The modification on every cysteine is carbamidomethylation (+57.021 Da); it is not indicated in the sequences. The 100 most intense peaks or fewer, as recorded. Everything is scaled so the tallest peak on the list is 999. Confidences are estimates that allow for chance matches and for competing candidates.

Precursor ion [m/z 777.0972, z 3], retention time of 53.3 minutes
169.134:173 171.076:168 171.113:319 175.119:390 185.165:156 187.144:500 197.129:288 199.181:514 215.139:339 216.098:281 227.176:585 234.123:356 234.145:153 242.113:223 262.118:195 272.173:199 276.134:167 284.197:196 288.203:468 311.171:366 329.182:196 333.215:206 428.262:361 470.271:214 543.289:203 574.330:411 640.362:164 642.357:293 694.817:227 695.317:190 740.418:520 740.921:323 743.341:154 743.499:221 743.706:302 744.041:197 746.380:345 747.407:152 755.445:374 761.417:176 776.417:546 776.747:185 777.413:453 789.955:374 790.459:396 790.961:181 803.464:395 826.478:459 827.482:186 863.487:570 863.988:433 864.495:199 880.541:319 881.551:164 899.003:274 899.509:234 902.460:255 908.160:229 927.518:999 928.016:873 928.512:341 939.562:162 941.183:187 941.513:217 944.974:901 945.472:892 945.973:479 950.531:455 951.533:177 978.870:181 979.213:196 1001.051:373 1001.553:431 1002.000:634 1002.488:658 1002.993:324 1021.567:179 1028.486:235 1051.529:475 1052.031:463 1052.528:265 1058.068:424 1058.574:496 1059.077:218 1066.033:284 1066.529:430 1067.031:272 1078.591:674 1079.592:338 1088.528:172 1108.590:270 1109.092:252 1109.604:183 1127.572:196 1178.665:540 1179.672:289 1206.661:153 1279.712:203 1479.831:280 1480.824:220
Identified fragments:
ion	m/z
y2	234.145
y3	333.215
y4	470.271
y11	1178.665
y12	1279.712
y12²⁺	640.362
y14	1479.831
y14²⁺	740.418
y15²⁺	789.955
y16²⁺	863.487
y17²⁺	899.003
y18²⁺	927.518
y19²⁺	1001.051
y20²⁺	1058.068
y21²⁺	1108.590
b2	215.139
b3	329.182
b2-H2O	197.129
b3-H2O	311.171
a2	187.144
int. FGA	276.134
int. GLL	284.197
y14²⁺+i	740.921
y15²⁺+i	790.459
y15²⁺+2i	790.961
y16²⁺+i	863.988
y16²⁺+2i	864.495
y17²⁺+i	899.509
y18²⁺+i	928.016
y18²⁺+2i	928.512
y19²⁺+i	1001.553
y20²⁺+i	1058.574
y20²⁺+2i	1059.077
y21²⁺+i	1109.092
y11+i	1179.672
y14+i	1480.824
ID: ITNFGAFVSLTPGRDGLLHVSK, probability 99%
Chemical formula: C106H169N29O30 | Monoisotopic mass: 2328.2590 Da | Mass error: +4.6 ppm | Cleavages seen: 13 of 21 | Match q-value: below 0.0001 | Residues whose order the peaks leave open: S9-L10, P12-L18, S21-K22

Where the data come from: The sample derives from Frankia alni ACN14a. Sample details: strain: ACN14a. Digestion protease: trypsin. MS/MS acquired on Q Exactive.